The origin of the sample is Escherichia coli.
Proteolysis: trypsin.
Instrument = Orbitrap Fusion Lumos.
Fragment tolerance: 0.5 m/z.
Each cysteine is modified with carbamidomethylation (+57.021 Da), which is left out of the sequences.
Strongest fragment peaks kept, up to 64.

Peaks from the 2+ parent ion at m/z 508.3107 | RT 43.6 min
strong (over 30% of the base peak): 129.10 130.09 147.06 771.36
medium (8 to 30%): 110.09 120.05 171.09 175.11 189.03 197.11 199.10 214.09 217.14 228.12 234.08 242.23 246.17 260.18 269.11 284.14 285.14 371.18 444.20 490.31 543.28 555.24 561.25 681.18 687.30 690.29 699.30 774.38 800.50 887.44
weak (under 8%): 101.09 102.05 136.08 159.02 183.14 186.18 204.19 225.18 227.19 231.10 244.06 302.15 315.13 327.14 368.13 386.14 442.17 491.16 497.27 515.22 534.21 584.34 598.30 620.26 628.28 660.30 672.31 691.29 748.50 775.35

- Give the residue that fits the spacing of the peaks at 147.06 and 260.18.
  The peaks are 113.12 apart, matching leucine or isoleucine (L/I) with residue mass 113.08.

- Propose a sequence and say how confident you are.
  1. KINVATELK (99%)

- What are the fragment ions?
  147.06 [y1], 260.18 [y2], 490.31 [y4], 561.25 [y5], 660.30 [y6], 774.38 [y7], 887.44 [y8], 444.20 [y8++], 242.23 [b2], 228.12 [b4++], 129.10 [y1-H2O], 371.18 [y3-H2O], 543.28 [y5-H2O], 225.18 [b2-NH3], 101.09 [a1], 214.09 [a2], 775.35 [y7 iso1]

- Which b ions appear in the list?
  b2 and b4.

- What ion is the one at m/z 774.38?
  The ion at m/z 774.38 is y7, corresponding to the last 7 residues (NVATELK), charge 1+.

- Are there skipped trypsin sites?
  Cleavage did not occur after K1; the total is 1.